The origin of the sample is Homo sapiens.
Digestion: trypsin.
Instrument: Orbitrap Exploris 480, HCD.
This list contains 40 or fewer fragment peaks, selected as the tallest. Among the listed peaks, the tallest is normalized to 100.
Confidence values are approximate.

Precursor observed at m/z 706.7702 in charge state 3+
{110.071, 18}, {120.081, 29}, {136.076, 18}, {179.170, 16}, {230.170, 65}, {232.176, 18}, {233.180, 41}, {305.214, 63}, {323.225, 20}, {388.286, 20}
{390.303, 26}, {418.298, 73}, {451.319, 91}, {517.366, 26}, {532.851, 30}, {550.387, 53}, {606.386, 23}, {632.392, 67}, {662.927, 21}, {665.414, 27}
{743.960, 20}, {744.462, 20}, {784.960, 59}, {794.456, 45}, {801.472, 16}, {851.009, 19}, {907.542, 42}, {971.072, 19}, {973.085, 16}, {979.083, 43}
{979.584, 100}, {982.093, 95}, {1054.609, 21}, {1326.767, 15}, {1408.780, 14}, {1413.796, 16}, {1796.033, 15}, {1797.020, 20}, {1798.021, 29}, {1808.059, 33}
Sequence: (+304.21)-LVDK(+304.21)FLEDVK(+304.21)
How sure: high
PTMs: a TMTpro tag on the N-terminus, a TMTpro tag on K4 and a TMTpro tag on K10
Precursor error: -1.4 ppm
Species: Homo sapiens
Neutral mass: 2117.289 Da
Ions assigned: y1 +K(+304.21) = 451.32; y2 +V = 550.39; y3 +D = 665.41; y4 +E = 794.46; y5 +L = 907.54; y6 +F = 1054.61; y7 2+ +K(+304.21) = 743.96; y8 2+ +D = 801.47; y9 2+ +V = 851.01; b1 +(+304.21)-L = 418.30; b2 +V = 517.37; b3 +D = 632.39; b4 2+ +K(+304.21) = 532.85; b5 2+ +F = 606.39; b6 2+ +L = 662.93; b8 2+ +ED = 784.96; a1 = 390.30; imm(F) = 120.08; intact tag = 305.21; y7 2+ M+1 = 744.46